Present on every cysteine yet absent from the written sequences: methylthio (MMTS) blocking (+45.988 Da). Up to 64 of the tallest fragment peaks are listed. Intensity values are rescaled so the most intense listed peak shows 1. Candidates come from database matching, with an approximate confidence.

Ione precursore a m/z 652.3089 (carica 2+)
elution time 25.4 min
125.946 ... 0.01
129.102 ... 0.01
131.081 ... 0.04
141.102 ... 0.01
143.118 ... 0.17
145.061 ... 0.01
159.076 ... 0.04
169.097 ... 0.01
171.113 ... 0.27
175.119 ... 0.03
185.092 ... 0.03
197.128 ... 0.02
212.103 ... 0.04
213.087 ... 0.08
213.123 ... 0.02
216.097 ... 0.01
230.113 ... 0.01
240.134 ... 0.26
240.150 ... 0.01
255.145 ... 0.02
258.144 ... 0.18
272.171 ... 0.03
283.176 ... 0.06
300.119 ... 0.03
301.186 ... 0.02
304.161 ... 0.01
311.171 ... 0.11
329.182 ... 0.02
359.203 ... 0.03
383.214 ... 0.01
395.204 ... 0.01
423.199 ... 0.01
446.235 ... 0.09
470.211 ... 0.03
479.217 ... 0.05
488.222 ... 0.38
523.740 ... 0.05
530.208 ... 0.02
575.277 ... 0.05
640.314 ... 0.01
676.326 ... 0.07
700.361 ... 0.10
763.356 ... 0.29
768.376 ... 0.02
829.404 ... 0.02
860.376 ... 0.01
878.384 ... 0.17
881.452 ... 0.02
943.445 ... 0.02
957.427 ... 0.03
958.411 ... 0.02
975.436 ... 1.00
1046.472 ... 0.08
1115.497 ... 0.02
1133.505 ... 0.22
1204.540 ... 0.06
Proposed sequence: VASAPDSTESSPR (99%)
Formula: C52H86N16O23; Calculated monoisotopic mass: 1302.6052 Da; Bond coverage: 12 of 12; Observed mass: 1302.603 Da; Residues the ladder does not order: none
Assignments:
ion	m/z
y1	175.119
y2	272.171
y3	359.203
y4	446.235
y5	575.277
y6	676.326
y7	763.356
y8	878.384
y9	975.436
y9(2+)	488.222
y10	1046.472
y10(2+)	523.740
y11	1133.505
y12	1204.540
b2	171.113
b3	258.144
b4	329.182
y2-17	255.145
y8-18	860.376
y9-18	957.427
y9-17	958.411
y9-18(2+)	479.217
y11-18	1115.497
b3-18	240.134
b4-18	311.171
a2	143.118
a4	301.186
internal AS-28	131.081
internal AP-28	141.102
internal AS	159.076
internal AP	169.097
internal SP	185.092
internal ASA-18	212.103
internal PD	213.087
internal ASA	230.113
internal PDS	300.119
internal PDSTE	530.208

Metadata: The material is from Marchantia polymorpha. Proteins were subjected to digestion with trypsin. Peptides were fragmented with HCD and the spectra were recorded on Orbitrap Exploris 480.